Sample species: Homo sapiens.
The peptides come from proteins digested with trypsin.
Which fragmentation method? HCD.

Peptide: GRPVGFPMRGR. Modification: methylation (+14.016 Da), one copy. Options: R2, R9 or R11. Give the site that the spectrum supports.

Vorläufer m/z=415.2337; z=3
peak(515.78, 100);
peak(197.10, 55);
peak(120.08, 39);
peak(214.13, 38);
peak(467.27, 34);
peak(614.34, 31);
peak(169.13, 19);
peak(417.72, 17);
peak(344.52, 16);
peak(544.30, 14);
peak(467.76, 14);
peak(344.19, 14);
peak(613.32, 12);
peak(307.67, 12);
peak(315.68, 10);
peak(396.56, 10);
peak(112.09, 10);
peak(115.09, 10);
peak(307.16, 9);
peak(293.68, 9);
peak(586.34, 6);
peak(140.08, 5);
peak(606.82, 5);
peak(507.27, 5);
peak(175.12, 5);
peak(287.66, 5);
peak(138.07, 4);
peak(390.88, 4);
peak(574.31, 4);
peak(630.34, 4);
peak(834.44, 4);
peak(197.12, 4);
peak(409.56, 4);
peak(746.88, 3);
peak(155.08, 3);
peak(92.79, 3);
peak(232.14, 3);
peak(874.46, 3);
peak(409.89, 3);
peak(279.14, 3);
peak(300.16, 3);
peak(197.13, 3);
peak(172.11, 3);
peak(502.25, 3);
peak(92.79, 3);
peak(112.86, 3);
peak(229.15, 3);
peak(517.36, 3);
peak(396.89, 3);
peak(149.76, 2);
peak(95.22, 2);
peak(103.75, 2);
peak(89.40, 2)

The modification is placed on R9, which gives GRPVGFPMR[Methyl]GR. The ion evidence from y1 at 175.12 and y2 at 232.14 matches a modified R9 and not a modification on R11. The signal assigned to b2 at 214.13, b5 at 467.27 and y9++ at 515.78 is compatible with R9 and not with R2.

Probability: 95%
Identified fragments:
ion	m/z
Imm-R-NH3	112.09
Imm-F	120.08
PV-CO internal	169.13
y1	175.12
b2-NH3	197.10
PV internal	197.13
b2	214.13
y2	232.14
y5-NH3++	307.16
b6++	307.67
y5++	315.68
y9+++	344.19
y9+++ 13C	344.52
prec-NH3+++	409.56
y7++	417.72
b5	467.27
y9-NH3++	507.27
y9++	515.78
a6	586.34
y5-NH3	613.32
b6	614.34
y5	630.34
y7	834.44